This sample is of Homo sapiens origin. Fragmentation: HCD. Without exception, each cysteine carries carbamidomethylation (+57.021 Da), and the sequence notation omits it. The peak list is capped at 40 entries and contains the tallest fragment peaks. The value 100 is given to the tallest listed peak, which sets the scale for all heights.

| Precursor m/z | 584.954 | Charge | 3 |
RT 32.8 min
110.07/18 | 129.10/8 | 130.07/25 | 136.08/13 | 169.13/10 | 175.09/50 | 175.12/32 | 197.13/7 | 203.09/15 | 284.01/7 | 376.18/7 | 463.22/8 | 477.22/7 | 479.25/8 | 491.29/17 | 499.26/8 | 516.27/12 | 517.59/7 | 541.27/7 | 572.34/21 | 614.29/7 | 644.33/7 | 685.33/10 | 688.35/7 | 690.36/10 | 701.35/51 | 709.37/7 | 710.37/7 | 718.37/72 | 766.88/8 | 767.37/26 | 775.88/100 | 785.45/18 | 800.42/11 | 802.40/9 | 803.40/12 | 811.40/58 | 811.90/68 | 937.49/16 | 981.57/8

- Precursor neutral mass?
  It is 1751.840 Da, since (m/z − 1.00728) × 3 gives that value.

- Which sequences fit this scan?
  * MAN(deam)GGIRDHVGQGFHR: almost certain, 99%

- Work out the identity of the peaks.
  {"y14++": 775.88, "y13++": 718.37, "y15++ M+1": 811.90, "y15++": 811.40, "a2": 175.09, "y1": 175.12, "y14-NH3++": 767.37, "immonium H": 110.07, "y8": 937.49, "b2": 203.09, "y4": 516.27, "y7": 800.42, "y15-H2O++": 802.40, "y13+++": 479.25, "y14-H2O++": 766.88, "b9++": 477.22, "y5": 644.33, "y13-H2O++": 709.37, "y15+++": 541.27, "y14+++": 517.59}